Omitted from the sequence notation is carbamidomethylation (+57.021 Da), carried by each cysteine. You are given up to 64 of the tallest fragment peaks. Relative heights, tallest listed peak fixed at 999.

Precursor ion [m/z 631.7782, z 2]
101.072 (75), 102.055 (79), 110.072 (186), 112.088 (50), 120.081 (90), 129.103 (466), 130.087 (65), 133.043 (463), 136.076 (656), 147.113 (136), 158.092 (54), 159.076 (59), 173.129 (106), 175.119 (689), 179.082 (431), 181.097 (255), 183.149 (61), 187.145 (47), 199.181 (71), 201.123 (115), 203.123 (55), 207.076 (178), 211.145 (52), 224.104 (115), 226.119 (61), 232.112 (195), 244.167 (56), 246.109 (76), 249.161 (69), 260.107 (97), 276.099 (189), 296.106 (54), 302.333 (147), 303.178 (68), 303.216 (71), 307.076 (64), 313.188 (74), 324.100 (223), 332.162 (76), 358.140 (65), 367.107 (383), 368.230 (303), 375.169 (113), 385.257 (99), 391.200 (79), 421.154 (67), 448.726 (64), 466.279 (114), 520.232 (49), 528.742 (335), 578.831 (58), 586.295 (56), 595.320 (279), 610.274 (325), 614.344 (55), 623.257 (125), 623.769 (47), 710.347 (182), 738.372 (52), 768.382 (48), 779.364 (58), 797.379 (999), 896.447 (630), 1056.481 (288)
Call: (carb)-YCVSDEYKR - good, 90%
Mods: carbamylation on the N-terminus; Monoisotopic mass: 1261.5397 Da; Error: +1.7 ppm; Matched intensity: 58%; Backbone bonds with an ion: 8 of 8; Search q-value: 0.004; Neutral mass: 1261.542 Da; Order not shown by the fragments: none
Assigned peaks:
101.072 75 ?
102.055 79 E immonium
110.072 186 ?
112.088 50 R-17 immonium
120.081 90 ?
129.103 466 ?
130.087 65 ?
133.043 463 C(cam) immonium
136.076 656 Y immonium
147.113 136 ?
158.092 54 y1-17
159.076 59 ?
173.129 106 ?
175.119 689 y1
179.082 431 a1
181.097 255 ?
183.149 61 ?
187.145 47 ?
199.181 71 ?
201.123 115 ?
203.123 55 ?
207.076 178 b1
211.145 52 ?
224.104 115 ?
226.119 61 ?
232.112 195 internal CV-28
244.167 56 ?
246.109 76 ?
249.161 69 ?
260.107 97 internal CV
276.099 189 ?
296.106 54 ?
302.333 147 ?
303.178 68 ?
303.216 71 y2
307.076 64 ?
313.188 74 ?
324.100 223 ?
332.162 76 ?
358.140 65 ?
367.107 383 b2
368.230 303 ?
375.169 113 ?
385.257 99 ?
391.200 79 ?
421.154 67 ?
448.726 64 y7(2+)
466.279 114 y3
520.232 49 y8-17(2+)
528.742 335 y8(2+)
578.831 58 ?
586.295 56 ?
595.320 279 y4
610.274 325 ?
614.344 55 ?
623.257 125 ?
623.769 47 ?
710.347 182 y5
738.372 52 ?
768.382 48 ?
779.364 58 y6-18
797.379 999 y6
896.447 630 y7
1056.481 288 y8

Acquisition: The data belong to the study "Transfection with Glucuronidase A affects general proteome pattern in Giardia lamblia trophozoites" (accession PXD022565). Sample source (organism): Giardia duodenalis assemblage B. Experimental condition: strain: WBC6; material: trophozoites; genotype: wild type (untransfected); medium: modified TYI-S-33. The peptides come from proteins digested with trypsin. Mass spectrometer: Q Exactive HF. Fragmentation method: HCD.